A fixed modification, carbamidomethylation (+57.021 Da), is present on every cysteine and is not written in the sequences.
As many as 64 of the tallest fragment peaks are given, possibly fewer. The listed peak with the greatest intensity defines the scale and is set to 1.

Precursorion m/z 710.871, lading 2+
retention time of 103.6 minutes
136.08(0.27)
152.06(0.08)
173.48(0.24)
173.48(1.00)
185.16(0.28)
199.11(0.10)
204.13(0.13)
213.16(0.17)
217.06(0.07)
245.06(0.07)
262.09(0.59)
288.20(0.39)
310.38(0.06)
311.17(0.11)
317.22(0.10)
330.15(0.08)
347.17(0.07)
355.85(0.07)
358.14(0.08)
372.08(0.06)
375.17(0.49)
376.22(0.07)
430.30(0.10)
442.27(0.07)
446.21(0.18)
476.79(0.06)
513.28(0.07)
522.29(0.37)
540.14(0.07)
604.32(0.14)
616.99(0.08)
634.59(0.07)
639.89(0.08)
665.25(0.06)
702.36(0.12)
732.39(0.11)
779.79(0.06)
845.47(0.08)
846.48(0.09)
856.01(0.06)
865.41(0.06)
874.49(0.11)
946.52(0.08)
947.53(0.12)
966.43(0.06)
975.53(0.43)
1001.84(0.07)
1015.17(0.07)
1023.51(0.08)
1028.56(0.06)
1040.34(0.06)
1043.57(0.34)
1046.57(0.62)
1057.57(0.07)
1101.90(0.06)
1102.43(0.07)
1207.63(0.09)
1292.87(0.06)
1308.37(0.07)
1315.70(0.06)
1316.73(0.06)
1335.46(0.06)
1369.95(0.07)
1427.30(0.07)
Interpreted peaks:
  204.13 y2 +GK
  317.22 y3 +I
  430.30 y4 +L
  874.49 y8
  975.53 y9 +T
  1046.57 y10 +A
  262.09 b2 +M[Oxidation]N
  375.17 b3 +I
  446.21 b4 +A
  1028.56 y10-18
  245.06 b2-17
  311.17 b3-64
  358.14 b3-17
  347.17 a3
  702.36 parent-17^2
Ranked matches:
1. M[Oxidation]NIATDVTELIGK - 99%
Modified residues: oxidation on M1
Formula: C60H105N15O22S
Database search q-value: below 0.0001
Precursor neutral mass: 1419.727 Da
Residues the ladder does not order: M1-N2, D6-E9, G12-K13
Apparently also in the isolation window: VLYPTLTDLDIR (2+), giving b2 213.16, y2 288.20, b3 376.22, y6 732.39, y7 845.47, y8 946.52, y9 1043.57

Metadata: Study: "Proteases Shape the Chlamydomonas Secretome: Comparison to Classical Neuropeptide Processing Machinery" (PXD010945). Species of origin: Chlamydomonas reinhardtii. Sample details: material: soluble secretome of mating gametes; extract: SDS-PAGE gel slice, tryptic digest. The enzyme used for digestion was trypsin. Fragmentation by HCD; spectra measured on Orbitrap Fusion.